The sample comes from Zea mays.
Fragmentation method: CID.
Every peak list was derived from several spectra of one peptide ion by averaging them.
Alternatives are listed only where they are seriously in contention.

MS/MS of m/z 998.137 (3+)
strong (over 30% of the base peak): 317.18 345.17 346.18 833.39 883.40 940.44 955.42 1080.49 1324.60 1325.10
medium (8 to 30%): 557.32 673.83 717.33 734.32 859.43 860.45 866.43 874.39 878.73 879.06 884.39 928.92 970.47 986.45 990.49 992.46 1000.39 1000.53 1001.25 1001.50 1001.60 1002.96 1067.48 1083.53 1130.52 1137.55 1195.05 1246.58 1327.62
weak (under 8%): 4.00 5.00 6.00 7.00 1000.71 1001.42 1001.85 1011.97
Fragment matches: y23^2 iso1 1325.10; b4 345.17; y19^2 1080.49; y23^2 1324.60; y17^2 955.42; a4 317.18; b8 833.39; parent-NH3^3 992.46; y18-H2O^2 1002.96; b10 1083.53; b7 734.32; y8 859.43; y10 1137.55; b11 1246.58; y9 990.49; y5 557.32; b9 970.47; b19^2 1067.48; y12-H2O 1327.62; y18^2 1011.97
Candidates:
- SSGIPYEVHIYPGC[Carbamidomethyl]SHAFMNTSPEALK 90%
PTMs: carbamidomethylation on C14
Elemental formula: C133H198N34O41S2
Monoisotopic mass: 2991.3895 Da
Matched intensity: 52%
Bond coverage: 10 of 26
Order not fixed by the main ion series: S1-I4, P5-E7, P12-A17, N20-S22, P23-K27